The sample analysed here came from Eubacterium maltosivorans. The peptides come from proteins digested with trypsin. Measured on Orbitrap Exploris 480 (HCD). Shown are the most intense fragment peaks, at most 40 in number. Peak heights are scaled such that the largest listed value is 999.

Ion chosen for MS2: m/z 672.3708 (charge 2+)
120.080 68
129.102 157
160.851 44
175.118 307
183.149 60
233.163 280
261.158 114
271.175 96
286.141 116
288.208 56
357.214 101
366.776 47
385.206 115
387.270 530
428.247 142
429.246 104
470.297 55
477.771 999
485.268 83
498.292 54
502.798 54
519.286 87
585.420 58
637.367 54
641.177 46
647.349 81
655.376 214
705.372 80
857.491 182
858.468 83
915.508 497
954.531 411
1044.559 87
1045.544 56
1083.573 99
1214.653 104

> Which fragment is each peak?
175.118 (y1), 519.286 (y5), 647.349 (y6), 857.491 (y8), 429.246 (y8^2), 954.531 (y9), 477.771 (y9^2), 1083.573 (y10), 261.158 (b2), 233.163 (a2), 120.080 (Imm-F)

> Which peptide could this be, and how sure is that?
LFEPPIQASVSR, probability 99%
Apparently also in the isolation window: KGLEPILQMTGR (2+, m/z 671.88): 428.247 (b4), 705.372 (y6), 915.508 (y8), 1214.653 (y11)